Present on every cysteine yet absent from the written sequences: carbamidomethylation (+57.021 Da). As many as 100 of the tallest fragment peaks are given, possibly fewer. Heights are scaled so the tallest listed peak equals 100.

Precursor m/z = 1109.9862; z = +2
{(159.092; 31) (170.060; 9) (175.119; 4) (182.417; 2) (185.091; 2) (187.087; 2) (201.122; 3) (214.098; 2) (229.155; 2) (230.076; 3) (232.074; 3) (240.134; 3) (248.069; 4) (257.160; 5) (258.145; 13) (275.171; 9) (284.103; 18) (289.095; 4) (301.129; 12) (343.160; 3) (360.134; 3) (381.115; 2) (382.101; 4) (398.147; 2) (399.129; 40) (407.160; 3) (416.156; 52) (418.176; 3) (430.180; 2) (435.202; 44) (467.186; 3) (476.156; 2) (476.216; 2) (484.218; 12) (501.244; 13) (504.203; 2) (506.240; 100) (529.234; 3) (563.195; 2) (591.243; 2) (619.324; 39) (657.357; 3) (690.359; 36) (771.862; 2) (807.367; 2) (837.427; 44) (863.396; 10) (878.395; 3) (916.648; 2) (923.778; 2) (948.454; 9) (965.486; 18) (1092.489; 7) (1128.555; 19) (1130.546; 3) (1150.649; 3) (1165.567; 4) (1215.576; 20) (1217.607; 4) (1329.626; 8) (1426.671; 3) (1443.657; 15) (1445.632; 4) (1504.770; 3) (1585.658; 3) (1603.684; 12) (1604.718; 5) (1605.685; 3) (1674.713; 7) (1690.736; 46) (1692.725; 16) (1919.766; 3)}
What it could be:
1) WNDISCNNSYQFAIACQK	99%
Mods: only the fixed ones
Molecular formula: C95H139N27O31S2
Mass error: +0.3 ppm
Matched intensity: 81%
Cleavages seen: 15 of 17
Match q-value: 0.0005
Order not fixed by the main ion series: W1-N2, Q17-K18
Fragment annotation: 506.24 is y4, 416.16 is b3, 1690.74 is y14, 837.43 is y7, 435.20 is y3, 399.13 is b3-NH3, 619.32 is y5, 690.36 is y6, 159.09 is W immonium, 1215.58 is y10, 1128.56 is y9, 965.49 is y8, 284.10 is b2-NH3, 1443.66 is y12, 501.24 is a4, 258.15 is y2-NH3, 301.13 is b2, 1603.68 is y13, 275.17 is y2, 948.45 is y8-NH3, 1329.63 is y11, 257.16 is y2-H2O, 289.10 is internal-CQ, 248.07 is internal-SC, 232.07 is internal-AC, 201.12 is internal-IS, 343.16 is internal-NDI, 529.23 is b4, 230.08 is internal-ND, 360.13 is internal-ACQ, 418.18 is y3-NH3, 476.16 is internal-SCNN, 398.15 is b3-H2O

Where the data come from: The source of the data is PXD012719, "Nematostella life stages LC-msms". Sample source (organism): Nematostella vectensis. The proteins were cleaved with trypsin. The measurements were made on Q Exactive. These are deconvoluted peaks, so an ion of higher charge, the precursor included, can appear at its 1+ m/z.